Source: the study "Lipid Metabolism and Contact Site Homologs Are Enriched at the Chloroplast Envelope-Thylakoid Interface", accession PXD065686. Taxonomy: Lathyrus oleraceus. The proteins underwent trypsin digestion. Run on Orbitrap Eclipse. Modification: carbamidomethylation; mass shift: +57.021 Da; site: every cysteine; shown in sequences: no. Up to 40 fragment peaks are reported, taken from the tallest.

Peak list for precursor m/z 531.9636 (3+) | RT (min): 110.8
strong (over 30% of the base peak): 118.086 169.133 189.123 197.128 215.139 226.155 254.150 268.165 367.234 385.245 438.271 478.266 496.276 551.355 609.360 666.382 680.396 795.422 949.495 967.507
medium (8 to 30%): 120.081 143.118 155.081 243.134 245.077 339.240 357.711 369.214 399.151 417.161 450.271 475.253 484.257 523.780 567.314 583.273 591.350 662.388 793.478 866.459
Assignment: ELPGVLALDEATPVAV
Certainty: high, 99%
Molecular formula: C72H120N16O24
Precursor error: +1.8 ppm
Share of listed intensity explained: 58%
Bond coverage: 8 of 15
From protein: Phosphoglycerate kinase (KIW84_010283, A0A9D5B9J8)
Residues: 465-480
Measured neutral mass: 1592.869 Da
Residues the ladder does not order: E1-L2, P3-V5, D9-T12, P13-V14
Annotation: y1 +V = 118.086 | y2 +A = 189.123 | y4 +PV = 385.245 | b2 +EL = 243.134 | b5 +PGV = 496.276 | b6 +L = 609.360 | b7 +A = 680.396 | b8 +L = 793.478 | y4-H2O = 367.234 | y10-H2O = 967.507 | b5-H2O = 478.266 | b6-H2O = 591.350 | b7-H2O = 662.388 | a2 = 215.139 | int PGV = 254.150 | int LPG = 268.165 | int ATPV = 369.214 | int DEAT = 417.161 | int PGVLA = 438.271 | int PGVLAL = 551.355